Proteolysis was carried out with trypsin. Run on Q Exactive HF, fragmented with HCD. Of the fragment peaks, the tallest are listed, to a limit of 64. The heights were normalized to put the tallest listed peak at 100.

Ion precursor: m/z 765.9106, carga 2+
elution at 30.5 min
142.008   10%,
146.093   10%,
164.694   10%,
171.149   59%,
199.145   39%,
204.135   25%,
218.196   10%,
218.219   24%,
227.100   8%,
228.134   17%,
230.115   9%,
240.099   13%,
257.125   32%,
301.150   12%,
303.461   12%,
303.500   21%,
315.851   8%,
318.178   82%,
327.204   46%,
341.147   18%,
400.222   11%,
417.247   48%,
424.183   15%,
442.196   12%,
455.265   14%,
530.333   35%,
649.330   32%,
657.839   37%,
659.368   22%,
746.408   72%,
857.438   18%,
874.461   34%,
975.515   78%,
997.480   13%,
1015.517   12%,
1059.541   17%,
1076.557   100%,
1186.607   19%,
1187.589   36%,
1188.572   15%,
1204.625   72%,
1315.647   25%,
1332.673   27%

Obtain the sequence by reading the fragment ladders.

The precursor at m/z 765.9106 with charge 2+ has a neutral mass of 1529.807 Da.

y series, reading in from the C-terminus, initial value water plus a proton (19.018):
y2 204.135: +185.117 = a gap that fits G + K (order open)
y3 318.178: +114.043 = N
y4 417.247: +99.069 = V
y5 530.333: +113.086 = L/I
y6 659.368: +129.035 = E
y7 746.408: +87.040 = S
y8 874.461: +128.053 = Q
y9 975.515: +101.054 = T
y10 1076.557: +101.042 = T
y11 1204.625: +128.068 = Q
y12 1332.673: +128.048 = Q
Delta mass, final y ion to intact peptide (MH+): 198.14 = a gap consistent with V + V

b ions, from the N-terminus, starting at a proton (1.007):
b2 199.145: +198.138 = a gap consistent with V + V
b3 327.204: +128.059 = Q
b4 455.265: +128.061 = Q

That gives [198.138 Da]QQTTQSELVN[185.117 Da]; these steps do not settle the rest. L = Leu or Ile.

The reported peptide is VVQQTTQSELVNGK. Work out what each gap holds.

Gap 198.138 -> VV (198.137)
Gap 185.117 -> GK (185.116)
Total: 1529.805 Da calculated, 1529.807 Da from the precursor.

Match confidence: near certain, 99%
Explained peaks:
a2: 171.15
b2: 199.15
y2: 204.14
VQ internal: 228.13
QT internal: 230.12
QQ internal: 257.13
y3-NH3: 301.15
y3: 318.18
b3: 327.20
y4-NH3: 400.22
y4: 417.25
b4: 455.27
y5: 530.33
y12-H2O++: 657.84
y6: 659.37
y7: 746.41
y8-NH3: 857.44
y8: 874.46
y9: 975.52
y10-NH3: 1059.54
y10: 1076.56
y11-H2O: 1186.61
y11-NH3: 1187.59
y11: 1204.63
y12-NH3: 1315.65
y12: 1332.67